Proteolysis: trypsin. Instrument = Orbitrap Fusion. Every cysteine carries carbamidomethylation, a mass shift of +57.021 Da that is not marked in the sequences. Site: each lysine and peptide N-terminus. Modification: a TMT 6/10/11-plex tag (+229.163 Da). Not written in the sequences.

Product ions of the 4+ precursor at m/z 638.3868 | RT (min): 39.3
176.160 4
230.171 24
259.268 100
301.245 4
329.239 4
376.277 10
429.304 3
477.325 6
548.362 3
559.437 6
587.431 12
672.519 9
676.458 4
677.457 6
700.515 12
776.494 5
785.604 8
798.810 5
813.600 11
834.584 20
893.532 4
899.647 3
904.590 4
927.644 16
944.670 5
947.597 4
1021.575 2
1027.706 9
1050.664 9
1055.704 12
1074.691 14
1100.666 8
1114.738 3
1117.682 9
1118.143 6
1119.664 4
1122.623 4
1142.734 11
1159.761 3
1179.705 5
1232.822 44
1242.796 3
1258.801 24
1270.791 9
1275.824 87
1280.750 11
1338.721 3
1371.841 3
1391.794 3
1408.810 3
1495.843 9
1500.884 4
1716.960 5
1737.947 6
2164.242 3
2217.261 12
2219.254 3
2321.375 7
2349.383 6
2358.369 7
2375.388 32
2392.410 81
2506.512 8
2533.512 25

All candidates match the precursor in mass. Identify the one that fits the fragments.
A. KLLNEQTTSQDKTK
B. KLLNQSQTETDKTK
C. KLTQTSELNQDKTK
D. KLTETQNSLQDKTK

B
Per candidate, the matched b and y ions number 9 for A, 19 for B, 7 for C and 6 for D.

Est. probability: 99%
Fragment ions: {"376.28": "y(1) +K", "477.33": "y(2) +T", "834.58": "y(3) +K", "1050.66": "y(5) +TD", "1179.71": "y(6) +E", "1280.75": "y(7) +T", "1408.81": "y(8) +Q", "1495.84": "y(9) +S", "1737.95": "y(11) +NQ", "587.43": "b(1) +K", "700.52": "b(2) +L", "813.60": "b(3) +L", "927.64": "b(4) +N", "1055.70": "b(5) +Q", "1142.73": "b(6) +S", "1270.79": "b(7) +Q", "1371.84": "b(8) +T", "1500.88": "b(9) +E", "1716.96": "b(11) +TD", "1391.79": "y(8)-NH3", "559.44": "a(1)", "672.52": "a(2)", "785.60": "a(3)", "899.65": "a(4)", "1027.71": "a(5)", "1114.74": "a(6)", "1242.80": "a(7)", "230.17": "intact tag"}